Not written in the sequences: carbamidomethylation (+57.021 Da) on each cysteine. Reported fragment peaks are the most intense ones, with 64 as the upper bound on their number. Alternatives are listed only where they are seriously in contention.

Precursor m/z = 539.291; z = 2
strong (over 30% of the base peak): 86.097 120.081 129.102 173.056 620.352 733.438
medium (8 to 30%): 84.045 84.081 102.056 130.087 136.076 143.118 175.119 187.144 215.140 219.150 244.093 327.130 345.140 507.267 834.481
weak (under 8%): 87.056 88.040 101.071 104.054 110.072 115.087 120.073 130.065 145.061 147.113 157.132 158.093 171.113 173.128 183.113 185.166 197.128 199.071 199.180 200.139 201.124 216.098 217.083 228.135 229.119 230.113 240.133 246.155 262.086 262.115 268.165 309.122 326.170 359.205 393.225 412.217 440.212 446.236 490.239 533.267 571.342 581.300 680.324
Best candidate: DGATILNFAR (confidence 99%)
PTMs: none
Molecular formula: C47H76N14O15
Calculated monoisotopic mass: 1076.5615 Da
Protein match: D-3-phosphoglycerate dehydrogenase (pdxB, B0MCE6)
Position in protein: 220-229
Precursor neutral mass: 1076.567 Da
Residues whose order the peaks leave open: D1-G2
Peak identities: y1+ 175.12, y2+ 246.16, y3+ 393.23, y4+ 507.27, y5+ 620.35, y6+ 733.44, y7+ 834.48, b2+ 173.06, b3+ 244.09, b4+ 345.14, y1-NH3+ 158.09, y4-NH3+ 490.24, b4-H2O+ 327.13, b5-H2O+ 440.21, a1+ 88.04, a2+ 145.06, a3+ 216.10, internal TI-CO 187.14, internal TI-H2O 197.13, internal LN-CO 200.14, internal TI 215.14, internal LN 228.14, internal GAT 230.11, immonium L/I 86.10, immonium N 87.06, immonium F 120.08

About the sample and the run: The study's record names Anaerostipes caccae and Pseudoramibacter alactolyticus. Proteolytic enzyme: trypsin. The fragmentation method was HCD, and the measurements were made on Q Exactive.